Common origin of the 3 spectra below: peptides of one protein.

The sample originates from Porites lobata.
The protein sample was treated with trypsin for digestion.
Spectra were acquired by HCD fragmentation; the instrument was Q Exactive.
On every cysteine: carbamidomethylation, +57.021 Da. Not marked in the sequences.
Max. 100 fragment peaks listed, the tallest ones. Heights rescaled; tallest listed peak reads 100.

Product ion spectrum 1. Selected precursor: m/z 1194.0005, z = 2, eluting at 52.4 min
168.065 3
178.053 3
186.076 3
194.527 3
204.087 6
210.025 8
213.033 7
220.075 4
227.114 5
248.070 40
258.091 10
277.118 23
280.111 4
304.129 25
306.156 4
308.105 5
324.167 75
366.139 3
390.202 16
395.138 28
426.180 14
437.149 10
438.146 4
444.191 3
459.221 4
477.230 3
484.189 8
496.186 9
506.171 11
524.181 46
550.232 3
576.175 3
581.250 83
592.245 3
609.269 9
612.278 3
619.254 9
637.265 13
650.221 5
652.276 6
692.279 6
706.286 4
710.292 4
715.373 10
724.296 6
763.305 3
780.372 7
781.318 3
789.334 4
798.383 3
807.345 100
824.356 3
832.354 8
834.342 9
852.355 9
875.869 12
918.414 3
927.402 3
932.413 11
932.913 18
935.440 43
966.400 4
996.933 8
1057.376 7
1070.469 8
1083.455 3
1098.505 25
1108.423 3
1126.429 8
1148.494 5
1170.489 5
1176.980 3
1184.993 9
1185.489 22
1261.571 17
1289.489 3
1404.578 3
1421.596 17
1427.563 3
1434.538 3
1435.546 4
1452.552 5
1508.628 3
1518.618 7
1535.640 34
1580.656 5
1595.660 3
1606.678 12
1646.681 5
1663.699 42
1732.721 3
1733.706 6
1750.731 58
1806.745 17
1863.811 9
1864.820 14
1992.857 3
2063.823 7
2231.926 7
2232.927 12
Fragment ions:
y2	227.114
y3	324.167
y5	581.250
y6	710.292
y7	807.345
y8	935.440
y9	1098.505
y10	1261.571
y11	1421.596
y12	1535.640
y13	1606.678
y14	1663.699
y14(2+)	832.354
y15	1750.731
y15(2+)	875.869
y16	1863.811
y16(2+)	932.413
y17	1992.857
y17(2+)	996.933
y18(2+)	1070.469
b2	248.070
b3	395.138
b4	524.181
b5	637.265
b6	724.296
b7	781.318
b8	852.355
b9	966.400
b10	1126.429
b11	1289.489
b12	1452.552
b13	1580.656
b15	1806.745
b17	2063.823
b19	2231.926
y3-H2O	306.156
y6-H2O	692.279
y7-H2O	789.334
y8-NH3	918.414
y11-NH3	1404.578
y12-NH3	1518.618
y14-NH3	1646.681
y15-H2O	1732.721
y15-NH3	1733.706
b4-H2O	506.171
b5-H2O	619.254
b6-H2O	706.286
b7-H2O	763.305
b8-H2O	834.342
b10-H2O	1108.423
b12-H2O	1434.538
a2	220.075
a4	496.186
a5	609.269
a8	824.356
precursor-H2O(2+)	1184.993
precursor-NH3(2+)	1185.489
int. PC	258.091
int. FE	277.118
int. CF-CO	280.111
int. CF	308.105
int. FEL	390.202
int. PCPA	426.180
int. CFE	437.149
int. NCY	438.146
int. FELS	477.230
int. PEPC	484.189
int. CFEL	550.232
int. PEPCPA	652.276
y16(2+) 13C	932.913
b12-H2O 13C	1435.546
y16 13C	1864.820
b19 13C	2232.927
Call: SCFELSGANCYYKPEPCPAH
Confidence: almost certain
Not ruled out: none close

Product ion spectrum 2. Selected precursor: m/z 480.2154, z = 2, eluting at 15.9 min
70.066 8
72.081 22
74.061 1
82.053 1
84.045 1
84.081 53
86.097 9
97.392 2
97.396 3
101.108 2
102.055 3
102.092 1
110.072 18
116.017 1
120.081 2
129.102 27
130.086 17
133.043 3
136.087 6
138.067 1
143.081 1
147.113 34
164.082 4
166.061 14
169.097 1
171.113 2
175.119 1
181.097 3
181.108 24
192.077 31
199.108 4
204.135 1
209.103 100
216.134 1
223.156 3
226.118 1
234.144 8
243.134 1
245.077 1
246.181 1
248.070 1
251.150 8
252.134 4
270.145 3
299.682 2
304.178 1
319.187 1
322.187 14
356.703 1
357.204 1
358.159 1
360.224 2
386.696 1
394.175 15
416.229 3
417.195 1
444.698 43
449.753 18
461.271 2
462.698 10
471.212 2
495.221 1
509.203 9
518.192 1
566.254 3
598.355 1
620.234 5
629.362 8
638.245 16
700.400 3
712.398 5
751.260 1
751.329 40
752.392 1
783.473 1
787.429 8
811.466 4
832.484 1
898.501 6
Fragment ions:
y1	147.113
y2	234.144
y3	394.175
y4	509.203
y5	638.245
y6	751.329
y7(2+)	444.698
b2	209.103
b3	322.187
b4(2+)	226.118
b5	566.254
y1-H2O	129.102
y1-NH3	130.086
y2-H2O	216.134
y5-H2O	620.234
b3-H2O	304.178
a2	181.108
precursor-H2O(2+)	471.212
int. HL-CO	223.156
int. LE	243.134
int. ED	245.077
int. CS	248.070
int. HL	251.150
int. LED	358.159
int. HLED	495.221
int. LEDC	518.192
immonium E-H2O	84.045
immonium K-NH3	84.081
immonium L/I	86.097
immonium K	101.108
immonium E	102.055
immonium H	110.072
immonium C(cam)	133.043
Call: AHLEDCSK
Confidence: almost certain
Not ruled out: none close

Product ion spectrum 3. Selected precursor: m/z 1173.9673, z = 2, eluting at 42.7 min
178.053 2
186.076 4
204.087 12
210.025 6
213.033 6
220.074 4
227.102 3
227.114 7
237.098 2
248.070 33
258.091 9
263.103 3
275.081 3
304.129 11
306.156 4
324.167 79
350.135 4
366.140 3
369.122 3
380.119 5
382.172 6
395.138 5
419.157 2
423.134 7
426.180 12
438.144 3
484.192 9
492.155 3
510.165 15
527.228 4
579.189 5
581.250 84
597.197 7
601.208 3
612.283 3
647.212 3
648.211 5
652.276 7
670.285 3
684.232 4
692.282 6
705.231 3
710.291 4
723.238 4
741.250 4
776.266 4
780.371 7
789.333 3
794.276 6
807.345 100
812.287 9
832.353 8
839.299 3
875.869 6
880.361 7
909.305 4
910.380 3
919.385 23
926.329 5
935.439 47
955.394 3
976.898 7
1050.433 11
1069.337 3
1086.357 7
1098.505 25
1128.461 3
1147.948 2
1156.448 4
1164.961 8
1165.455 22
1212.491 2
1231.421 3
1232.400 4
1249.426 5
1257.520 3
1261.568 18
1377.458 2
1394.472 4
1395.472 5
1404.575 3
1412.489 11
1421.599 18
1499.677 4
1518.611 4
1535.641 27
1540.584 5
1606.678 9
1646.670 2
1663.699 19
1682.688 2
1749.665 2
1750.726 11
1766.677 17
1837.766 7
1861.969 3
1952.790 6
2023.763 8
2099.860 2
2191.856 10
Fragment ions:
y2	227.114
y3	324.167
y4	484.192
y5	581.250
y6	710.291
y7	807.345
y8	935.439
y9	1098.505
y10	1261.568
y11	1421.599
y12	1535.641
y13	1606.678
y14	1663.699
y14(2+)	832.353
y15	1750.726
y15(2+)	875.869
y16	1837.766
y16(2+)	919.385
y17	1952.790
y17(2+)	976.898
y18	2099.860
y18(2+)	1050.433
b2	248.070
b3	395.138
b4	510.165
b5	597.197
b6	684.232
b7	741.250
b8	812.287
b9	926.329
b10	1086.357
b11	1249.426
b12	1412.489
b13	1540.584
b15	1766.677
b17	2023.763
b19	2191.856
y3-H2O	306.156
y6-H2O	692.282
y7-H2O	789.333
y11-NH3	1404.575
y12-NH3	1518.611
y14-NH3	1646.670
y16-H2O(2+)	910.380
b4-H2O	492.155
b5-H2O	579.189
b7-H2O	723.238
b8-H2O	794.276
b9-NH3	909.305
b10-NH3	1069.337
b11-H2O	1231.421
b11-NH3	1232.400
b12-H2O	1394.472
b12-NH3	1395.472
b15-NH3	1749.665
a2	220.074
precursor-H2O(2+)	1164.961
precursor-NH3(2+)	1165.455
int. PE	227.102
int. PC	258.091
int. FD	263.103
int. NC	275.081
int. FDS	350.135
int. CFD	423.134
int. PCPA	426.180
int. NCY	438.144
int. NCYY	601.208
int. PEPCPA	652.276
Call: SCFDSSGANCYYKPEPCPAH
Confidence: almost certain
Not ruled out: none close

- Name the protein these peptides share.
  Uncharacterized protein (PLOB_00033923, A0ABN8P3N8).

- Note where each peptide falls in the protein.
  SCFELSGANCYYKPEPCPAH (81-100), AHLEDCSK (99-106), SCFDSSGANCYYKPEPCPAH (139-158).

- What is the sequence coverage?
  The protein has 235 residues and they cover 46 of them (20%).